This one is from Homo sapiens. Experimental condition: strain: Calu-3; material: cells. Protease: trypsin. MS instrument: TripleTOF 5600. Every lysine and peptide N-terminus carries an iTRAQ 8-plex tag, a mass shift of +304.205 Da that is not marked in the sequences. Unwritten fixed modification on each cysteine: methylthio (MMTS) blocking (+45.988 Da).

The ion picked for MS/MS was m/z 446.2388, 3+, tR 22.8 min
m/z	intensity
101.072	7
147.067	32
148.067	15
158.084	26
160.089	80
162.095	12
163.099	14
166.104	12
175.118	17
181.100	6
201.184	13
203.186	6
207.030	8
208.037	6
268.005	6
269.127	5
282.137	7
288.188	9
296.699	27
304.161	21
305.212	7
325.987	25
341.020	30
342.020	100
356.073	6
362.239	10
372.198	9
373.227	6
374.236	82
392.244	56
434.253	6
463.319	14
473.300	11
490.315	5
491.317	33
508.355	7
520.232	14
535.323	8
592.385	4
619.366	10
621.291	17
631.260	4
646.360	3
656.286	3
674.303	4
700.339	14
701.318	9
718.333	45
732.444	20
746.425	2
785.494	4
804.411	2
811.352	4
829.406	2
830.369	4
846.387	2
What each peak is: 101.07 = Q immonium, 175.12 = y1, 304.16 = y2, 305.21 = cleaved tag, 392.24 = b1, 463.32 = a2, 473.30 = b2-H2O, 491.32 = b2, 520.23 = y4, 619.37 = b3, 621.29 = y5, 700.34 = y6-H2O, 701.32 = y6-NH3, 718.33 = y6, 846.39 = y7
Top candidate: SVQPTSEER [near certain]
Chemical formula: C48[13C]7H93N16[15N]O21 | Error: +0.6 ppm | Explained intensity: 30% | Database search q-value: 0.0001 | Measured neutral mass: 1335.695 Da | Residues the ladder does not order: S6-E7